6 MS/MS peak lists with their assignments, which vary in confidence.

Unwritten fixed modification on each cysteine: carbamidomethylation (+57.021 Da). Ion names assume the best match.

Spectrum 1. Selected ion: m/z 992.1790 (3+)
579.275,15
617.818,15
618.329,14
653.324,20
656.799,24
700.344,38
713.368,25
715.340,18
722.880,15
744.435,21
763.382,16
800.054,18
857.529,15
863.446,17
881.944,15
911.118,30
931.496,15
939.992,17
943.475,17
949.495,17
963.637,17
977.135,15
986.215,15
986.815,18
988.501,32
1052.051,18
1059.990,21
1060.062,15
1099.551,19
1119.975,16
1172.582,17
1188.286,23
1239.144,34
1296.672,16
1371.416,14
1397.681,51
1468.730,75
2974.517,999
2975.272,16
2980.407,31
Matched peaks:
744.44  y6
857.53  y7 +I
617.82  b11²⁺
1397.68  b12 +Y
1468.73  b13 +A
763.38  b14²⁺ +G
863.45  b16²⁺ +TV
1172.58  b21²⁺
2974.52  parent
First choice: GKQEAHFSLVHYAGTVDYNILGWLQK (high)
Calculated mass: 2973.5137 Da | Backbone bonds with an ion: 8 of 25 | From protein: Myosin-7 (Myh7, Q91Z83) | Order taken from the database: G1-H11, T15-V16, D17-N19, G22-K26

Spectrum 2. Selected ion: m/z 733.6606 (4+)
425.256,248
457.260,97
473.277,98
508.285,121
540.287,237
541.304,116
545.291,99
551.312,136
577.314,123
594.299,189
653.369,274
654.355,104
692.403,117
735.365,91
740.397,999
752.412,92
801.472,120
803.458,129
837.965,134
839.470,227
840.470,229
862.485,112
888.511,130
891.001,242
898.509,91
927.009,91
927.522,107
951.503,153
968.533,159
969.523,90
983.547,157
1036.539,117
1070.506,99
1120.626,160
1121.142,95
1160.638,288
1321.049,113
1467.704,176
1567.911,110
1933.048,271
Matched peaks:
425.26  y3 +HLR
540.29  y4 +D
653.37  y5 +I
740.40  y6 +S
839.47  y7 +V
1120.63  y21²⁺
692.40  b6
888.51  b8 +PV
891.00  b17²⁺
473.28  internal YPVL
840.47  y7 isotope
First choice: LKSTVYPVLASVHSLGQALQVSIDHLR (high)
Calculated mass: 2930.6342 Da | Backbone bonds with an ion: 8 of 26 | From protein: Prominin-2 (Prom2, Q3UUY6) | Order taken from the database: L1-Y6, P7-V8, L9-Q17, A18-Q20, H25-R27

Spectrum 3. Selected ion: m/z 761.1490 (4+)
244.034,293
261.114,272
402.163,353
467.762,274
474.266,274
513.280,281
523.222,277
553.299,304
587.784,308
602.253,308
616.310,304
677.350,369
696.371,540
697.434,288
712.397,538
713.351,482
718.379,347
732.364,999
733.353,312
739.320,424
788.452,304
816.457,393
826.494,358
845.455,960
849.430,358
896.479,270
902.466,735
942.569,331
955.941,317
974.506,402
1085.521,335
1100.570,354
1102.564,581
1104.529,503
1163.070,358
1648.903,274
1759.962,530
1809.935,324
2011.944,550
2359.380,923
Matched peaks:
474.27  y5
732.36  b6
845.46  b7 +L
902.47  b8 +G
1102.56  b10 +AE
1648.90  y16-H2O
1809.94  y17-NH3
1085.52  b10-NH3
955.94  b17-NH3²⁺
2011.94  b18-NH3
1163.07  b21-NH3²⁺
First choice: ERVEAFLGAELCQEAHSTILSILGQAAK (low)

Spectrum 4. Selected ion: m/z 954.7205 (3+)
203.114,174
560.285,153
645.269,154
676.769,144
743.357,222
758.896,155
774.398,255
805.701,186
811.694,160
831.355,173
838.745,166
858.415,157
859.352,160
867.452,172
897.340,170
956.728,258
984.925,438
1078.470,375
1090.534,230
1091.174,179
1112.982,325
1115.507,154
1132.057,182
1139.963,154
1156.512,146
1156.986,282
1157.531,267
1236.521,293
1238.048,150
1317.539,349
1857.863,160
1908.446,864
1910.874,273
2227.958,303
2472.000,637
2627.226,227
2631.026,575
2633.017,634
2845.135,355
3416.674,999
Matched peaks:
645.27  y10²⁺
1112.98  y18²⁺
1156.51  y19²⁺ +S
2472.00  y20 +C
1236.52  y20²⁺
First choice: MVCCSAWSEDHPICNLFTCGFDR (low)

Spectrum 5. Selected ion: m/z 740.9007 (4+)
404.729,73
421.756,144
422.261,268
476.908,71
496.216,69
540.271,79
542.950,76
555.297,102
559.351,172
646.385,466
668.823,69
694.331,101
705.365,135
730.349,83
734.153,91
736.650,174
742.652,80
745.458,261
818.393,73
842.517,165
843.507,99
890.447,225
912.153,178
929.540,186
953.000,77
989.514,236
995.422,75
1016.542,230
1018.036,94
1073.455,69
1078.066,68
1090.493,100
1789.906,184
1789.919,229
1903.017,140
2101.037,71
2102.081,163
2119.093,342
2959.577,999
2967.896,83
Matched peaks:
559.35  y5
646.39  y6 +S
745.46  y7 +V
842.52  y8 +P
421.76  y8²⁺
929.54  y9 +S
476.91  b12³⁺
1789.92  b15 +ITF
1903.02  b16 +I
1016.54  b17²⁺ +E
2119.09  b18 +S
2101.04  b18-H2O
2102.08  b18-NH3
736.65  parent-NH3⁴⁺
First choice: KIEDHAISYTNRITFIESPVSAVITR (high)
Calculated mass: 2959.5767 Da | Backbone bonds with an ion: 8 of 25 | From protein: CUB and zona pellucida-like domain-containing protein 1 (Cuzd1, P70412) | Order taken from the database: K1-R12, I13-F15, A22-R26

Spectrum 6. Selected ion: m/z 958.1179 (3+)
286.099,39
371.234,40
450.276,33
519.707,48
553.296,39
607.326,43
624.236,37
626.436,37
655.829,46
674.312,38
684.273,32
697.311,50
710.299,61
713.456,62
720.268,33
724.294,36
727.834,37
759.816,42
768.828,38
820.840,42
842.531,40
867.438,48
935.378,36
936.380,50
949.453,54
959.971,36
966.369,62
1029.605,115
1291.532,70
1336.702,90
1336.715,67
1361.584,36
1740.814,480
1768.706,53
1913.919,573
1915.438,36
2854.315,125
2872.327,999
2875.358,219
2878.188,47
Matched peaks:
626.44  y5
713.46  y6 +S
1029.61  y9 +STQ
1336.70  y11 +CF
371.23  b3 +TLR
935.38  b7
768.83  b13²⁺
724.29  b12-H2O²⁺
759.82  b13-H2O²⁺
2872.33  parent
First choice: TLRECCDTQDSVACFSTQSPLLKR (high)
Calculated mass: 2871.3313 Da | Backbone bonds with an ion: 6 of 23 | From protein: Vitamin D-binding protein (Gc, P21614) | Order taken from the database: T1-R3, E4-D7, T8-A13, C14-F15, S16-Q18, P20-R24

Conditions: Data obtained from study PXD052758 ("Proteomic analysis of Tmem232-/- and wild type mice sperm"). Sample species: Mus musculus. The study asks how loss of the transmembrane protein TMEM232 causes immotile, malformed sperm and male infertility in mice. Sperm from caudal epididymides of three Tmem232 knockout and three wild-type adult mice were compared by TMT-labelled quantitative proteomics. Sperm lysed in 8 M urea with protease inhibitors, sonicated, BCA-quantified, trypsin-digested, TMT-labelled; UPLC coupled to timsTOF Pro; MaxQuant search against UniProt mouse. Proteins were proteolysed with trypsin. Spectra from timsTOF Pro. The peak lists were processed by MaxQuant, which moves fragments of known charge to their 1+ m/z.